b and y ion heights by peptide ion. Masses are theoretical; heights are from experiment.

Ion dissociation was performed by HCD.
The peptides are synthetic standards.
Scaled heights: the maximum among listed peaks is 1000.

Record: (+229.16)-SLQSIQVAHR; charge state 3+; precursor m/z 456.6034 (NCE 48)
* 156.593: 40 (y2++)
* 175.119: 900 (y1)
* 192.111: 30 (y3++)
* 312.178: 180 (y2)
* 317.202: 1000 (b1)
* 383.215: 270 (y3)
* 430.286: 860 (b2)
* 482.283: 210 (y4)
* 558.345: 790 (b3)
* 610.342: 260 (y5)
* 645.377: 320 (b4)

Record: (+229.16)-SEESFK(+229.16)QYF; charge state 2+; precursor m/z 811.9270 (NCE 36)
* 166.086: 40 (y1)
* 317.202: 260 (b1)
* 329.150: 20 (y2)
* 446.245: 410 (b2)
* 575.287: 510 (b3)
* 583.827: 670 (b6++)
* 647.856: 1000 (b7++)
* 662.319: 450 (b4)
* 729.387: 420 (b8++)
* 809.388: 380 (b5)
* 814.466: 320 (y4)
* 961.534: 150 (y5)
* 1048.567: 280 (y6)
* 1166.646: 30 (b6)
* 1177.609: 160 (y7)
* 1294.704: 20 (b7)
* 1306.652: 130 (y8)

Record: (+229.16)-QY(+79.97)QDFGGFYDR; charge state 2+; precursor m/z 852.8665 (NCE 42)
* 175.119: 1000 (y1)
* 290.146: 90 (y2)
* 358.229: 410 (b1)
* 453.209: 70 (y3)
* 600.278: 50 (y4)
* 601.258: 140 (b2)
* 657.299: 60 (y5)
* 714.321: 90 (y6)
* 729.317: 90 (b3)
* 844.344: 350 (b4)
* 861.389: 370 (y7)
* 976.416: 30 (y8)
* 991.412: 30 (b5)
* 1048.434: 40 (b6)
* 1104.474: 30 (y9)
* 1105.455: 90 (b7)

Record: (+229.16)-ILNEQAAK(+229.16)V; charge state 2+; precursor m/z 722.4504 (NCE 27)
* 343.254: 680 (b1)
* 456.338: 400 (b2)
* 475.344: 180 (y2)
* 546.381: 190 (y3)
* 570.381: 140 (b3)
* 617.418: 160 (y4)
* 663.911: 1000 (b8++)
* 699.424: 290 (b4)
* 745.477: 280 (y5)
* 827.482: 150 (b5)
* 874.520: 130 (y6)
* 898.520: 140 (b6)
* 969.557: 80 (b7)
* 988.562: 300 (y7)
* 1101.646: 430 (y8)

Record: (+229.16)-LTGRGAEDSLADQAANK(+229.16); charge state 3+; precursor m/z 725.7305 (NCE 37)
* 329.216: 110 (b4++)
* 343.254: 290 (b1)
* 376.276: 540 (y1)
* 393.245: 30 (b6++)
* 444.302: 120 (b2)
* 457.766: 180 (b7++)
* 490.319: 440 (y2)
* 501.323: 100 (b3)
* 515.280: 1000 (b8++)
* 558.796: 270 (b9++)
* 561.356: 470 (y3)
* 615.338: 90 (b10++)
* 632.393: 300 (y4)
* 650.857: 130 (b11++)
* 657.424: 40 (b4)
* 708.370: 520 (b12++)
* 760.451: 150 (y5)
* 772.399: 140 (b13++)
* 807.918: 30 (b14++)
* 900.458: 30 (b16++)
* 914.526: 70 (b7)
* 946.516: 60 (y7)
* 1029.553: 380 (b8)
* 1116.585: 100 (b9)
* 1146.632: 50 (y9)
* 1229.669: 30 (b10)
* 1300.706: 30 (b11)
* 1415.733: 190 (b12)